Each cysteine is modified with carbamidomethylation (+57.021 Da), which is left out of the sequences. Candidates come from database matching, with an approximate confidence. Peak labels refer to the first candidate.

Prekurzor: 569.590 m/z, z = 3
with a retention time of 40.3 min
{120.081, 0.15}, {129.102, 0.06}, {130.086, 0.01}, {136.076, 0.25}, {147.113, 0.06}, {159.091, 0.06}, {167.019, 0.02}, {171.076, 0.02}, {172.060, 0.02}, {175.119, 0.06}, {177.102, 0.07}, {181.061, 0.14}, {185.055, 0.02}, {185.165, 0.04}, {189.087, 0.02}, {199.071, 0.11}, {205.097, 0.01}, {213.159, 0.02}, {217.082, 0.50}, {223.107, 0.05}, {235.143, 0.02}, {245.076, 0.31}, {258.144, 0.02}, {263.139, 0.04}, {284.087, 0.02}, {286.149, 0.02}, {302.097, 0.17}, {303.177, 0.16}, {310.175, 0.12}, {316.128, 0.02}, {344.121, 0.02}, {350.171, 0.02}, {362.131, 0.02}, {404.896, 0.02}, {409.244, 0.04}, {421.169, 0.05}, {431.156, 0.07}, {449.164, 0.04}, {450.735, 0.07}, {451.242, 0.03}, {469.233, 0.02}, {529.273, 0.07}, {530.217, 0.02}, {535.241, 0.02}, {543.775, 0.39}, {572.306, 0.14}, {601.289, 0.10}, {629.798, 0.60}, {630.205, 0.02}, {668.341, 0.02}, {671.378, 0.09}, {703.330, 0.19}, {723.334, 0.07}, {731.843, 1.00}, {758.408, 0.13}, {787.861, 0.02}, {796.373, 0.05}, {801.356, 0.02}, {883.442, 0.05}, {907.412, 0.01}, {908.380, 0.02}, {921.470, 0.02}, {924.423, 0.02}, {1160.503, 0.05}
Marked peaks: 175.119: y1 +R | 303.177: y2 +Q | 529.273: y4 +PE | 450.735: y7 2+ +SQR | 543.775: y8 2+ +W | 601.289: y9 2+ +D | 629.798: y10 2+ +G | 703.330: y11 2+ +F | 731.843: y12 2+ +G | 245.076: b2 +DE | 302.097: b3 +G | 449.164: b4 +F | 286.149: y2-NH3 | 668.341: y5-NH3 | 883.442: y7-NH3 | 723.334: y12-NH3 2+ | 284.087: b3-H2O | 431.156: b4-H2O | 217.082: a2 | 421.169: a4 | 177.102: int GF-CO | 205.097: int GF | 120.081: immonium F | 159.091: immonium W
Candidate: DEGFGDWSQRPEQR (very strong, 99%)
Species: Homo sapiens; Order taken from the database: D1-E2, S8-R10, P11-E12

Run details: Taxon: Homo sapiens. Fragmentation type: HCD.